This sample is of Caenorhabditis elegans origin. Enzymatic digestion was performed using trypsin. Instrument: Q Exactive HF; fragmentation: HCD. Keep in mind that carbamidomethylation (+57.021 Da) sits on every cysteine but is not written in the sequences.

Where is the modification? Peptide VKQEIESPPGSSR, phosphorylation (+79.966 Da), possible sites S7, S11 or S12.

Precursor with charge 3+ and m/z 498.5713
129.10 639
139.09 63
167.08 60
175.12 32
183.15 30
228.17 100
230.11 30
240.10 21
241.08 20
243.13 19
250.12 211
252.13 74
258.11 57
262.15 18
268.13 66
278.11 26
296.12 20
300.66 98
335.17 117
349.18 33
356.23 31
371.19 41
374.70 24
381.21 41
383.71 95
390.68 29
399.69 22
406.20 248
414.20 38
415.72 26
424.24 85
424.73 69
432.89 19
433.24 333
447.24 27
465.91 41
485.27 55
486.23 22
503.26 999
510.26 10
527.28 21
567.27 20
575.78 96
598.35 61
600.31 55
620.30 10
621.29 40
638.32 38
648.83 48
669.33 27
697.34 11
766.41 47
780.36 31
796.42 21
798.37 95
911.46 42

VKQEIES[Phospho]PPGSSR, with S7 as the site. The fragment evidence, y6^2 at 300.66, y4 at 406.20 and y5 at 503.26, agrees with S7 but not with S11. y6^2 at 300.66, y4 at 406.20 and y5 at 503.26: consistent with S7, not with S12.

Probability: 99%
Identified fragments: y1 = 175.12, b2 = 228.17, int QE-CO = 230.11, int QE-H2O = 240.10, int EI = 243.13, y5^2 = 252.13, int QE = 258.11, y2 = 262.15, y6^2 = 300.66, y7-H3PO4^2 = 335.17, y3 = 349.18, b3 = 356.23, int QEI = 371.19, y8-H3PO4^2 = 399.69, y4 = 406.20, b8-H3PO4^2 = 447.24, prec-H3PO4^3 = 465.91, b4 = 485.27, y5-NH3 = 486.23, y5 = 503.26, b5 = 598.35, y6 = 600.31, y12-H3PO4^2 = 648.83, y7-H3PO4 = 669.33, b7-H3PO4 = 796.42, y8-H3PO4 = 798.37, y9-H3PO4 = 911.46